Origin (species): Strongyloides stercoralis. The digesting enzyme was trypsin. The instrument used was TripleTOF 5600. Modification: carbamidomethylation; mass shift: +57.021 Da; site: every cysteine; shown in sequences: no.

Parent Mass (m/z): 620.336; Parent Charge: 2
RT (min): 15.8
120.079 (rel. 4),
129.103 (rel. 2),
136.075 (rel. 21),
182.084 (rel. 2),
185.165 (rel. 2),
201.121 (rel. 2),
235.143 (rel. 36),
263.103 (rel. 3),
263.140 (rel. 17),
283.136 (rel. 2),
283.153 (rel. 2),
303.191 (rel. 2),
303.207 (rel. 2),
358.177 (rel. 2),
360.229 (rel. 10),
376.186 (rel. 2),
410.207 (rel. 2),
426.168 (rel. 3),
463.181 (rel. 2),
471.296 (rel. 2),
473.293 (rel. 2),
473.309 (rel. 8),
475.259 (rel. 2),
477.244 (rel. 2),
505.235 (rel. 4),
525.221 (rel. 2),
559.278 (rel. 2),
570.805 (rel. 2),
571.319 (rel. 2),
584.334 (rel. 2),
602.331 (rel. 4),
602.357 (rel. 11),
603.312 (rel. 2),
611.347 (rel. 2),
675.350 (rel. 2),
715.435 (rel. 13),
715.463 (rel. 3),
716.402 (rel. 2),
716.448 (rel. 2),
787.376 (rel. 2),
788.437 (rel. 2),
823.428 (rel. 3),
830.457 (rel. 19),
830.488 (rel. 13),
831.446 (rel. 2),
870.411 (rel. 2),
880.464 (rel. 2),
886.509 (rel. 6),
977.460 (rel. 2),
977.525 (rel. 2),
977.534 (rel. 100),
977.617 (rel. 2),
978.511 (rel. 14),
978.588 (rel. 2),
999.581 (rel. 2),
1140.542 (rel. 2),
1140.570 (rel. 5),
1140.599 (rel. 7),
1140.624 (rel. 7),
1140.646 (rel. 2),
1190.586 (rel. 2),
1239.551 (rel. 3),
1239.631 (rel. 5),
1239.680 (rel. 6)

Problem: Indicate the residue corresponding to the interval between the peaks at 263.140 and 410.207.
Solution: The spacing comes out at 147.067. That corresponds to phenylalanine (F), residue mass 147.068.

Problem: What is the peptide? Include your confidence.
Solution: VYFDIEIGGVK, high

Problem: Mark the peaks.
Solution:
y9: 977.534
a2: 235.143
imm. Y: 136.075
y8: 830.457
b2: 263.140
y7: 715.435
y6: 602.357
y4: 360.229
y5: 473.309
y10: 1140.599
imm. F: 120.079
int. FDIE: 505.235
int. YFD: 426.168
int. FD: 263.103
y3: 303.207
int. FDI: 376.186
y1-18: 129.103
y6-18: 584.334
b3: 410.207
y10^2: 570.805

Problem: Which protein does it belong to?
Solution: Peptidyl-prolyl cis-trans isomerase (A0A0K0EGJ6), residues 46 to 56.

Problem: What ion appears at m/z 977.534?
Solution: m/z 977.534: y9, the last 9 residues (FDIEIGGVK), charge 1+.

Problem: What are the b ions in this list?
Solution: b2 and b3.